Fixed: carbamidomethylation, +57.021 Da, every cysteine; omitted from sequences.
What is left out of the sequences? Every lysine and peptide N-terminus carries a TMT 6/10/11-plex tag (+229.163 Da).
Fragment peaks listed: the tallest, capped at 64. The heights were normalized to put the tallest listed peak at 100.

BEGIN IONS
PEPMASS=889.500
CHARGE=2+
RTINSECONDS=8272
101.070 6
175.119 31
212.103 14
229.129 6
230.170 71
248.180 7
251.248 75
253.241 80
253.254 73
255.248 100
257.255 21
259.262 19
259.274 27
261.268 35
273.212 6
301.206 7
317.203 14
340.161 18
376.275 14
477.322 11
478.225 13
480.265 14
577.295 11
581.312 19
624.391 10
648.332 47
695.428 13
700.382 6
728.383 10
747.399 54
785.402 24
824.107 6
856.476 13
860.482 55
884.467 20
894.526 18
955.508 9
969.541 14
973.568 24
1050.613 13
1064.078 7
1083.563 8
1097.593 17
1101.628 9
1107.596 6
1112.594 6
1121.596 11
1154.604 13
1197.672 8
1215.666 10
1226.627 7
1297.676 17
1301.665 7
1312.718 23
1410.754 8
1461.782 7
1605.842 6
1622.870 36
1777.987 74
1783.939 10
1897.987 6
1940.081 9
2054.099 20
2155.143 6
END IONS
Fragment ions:
mz,ion
376.275,y1 +K
477.322,y2 +T
624.391,y3 +F
695.428,y4 +A
894.526,y6 +AQ
1050.613,y8 +GV
1197.672,y9 +F
1461.782,y11 +YT
317.203,b1 +S
480.265,b2 +Y
581.312,b3 +T
728.383,b4 +F
785.402,b5 +G
884.467,b6 +V
955.508,b7 +A
1083.563,b8 +Q
1154.604,b9 +A
1301.665,b10 +F
700.382,a4
856.476,a6
1777.987,prec
101.070,imm. Q
230.170,cleaved tag
First choice: SYTFGVAQAFTK (near certain, 99%)
Chemical formula: C78[13C]8H130N16[15N]2O22; Explained intensity: 30%; Backbone bonds with an ion: 11 of 11; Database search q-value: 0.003; Source protein: VWFD domain-containing protein (MGAL_10B075027, A0A8B6DL53); Species: Mytilus galloprovincialis; Cleavage: one end was not made by the enzyme

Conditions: Organism: Mytilus galloprovincialis. Experimental condition: material: oocytes; multiplexed conditions: seawater control, DMSO 1.5 M, ethylene glycol 1.5 M, each cryoprotectant with flash freezing or monitored slow freezing; fraction: 7. Protease: trypsin. MS/MS acquired on LTQ Orbitrap Elite.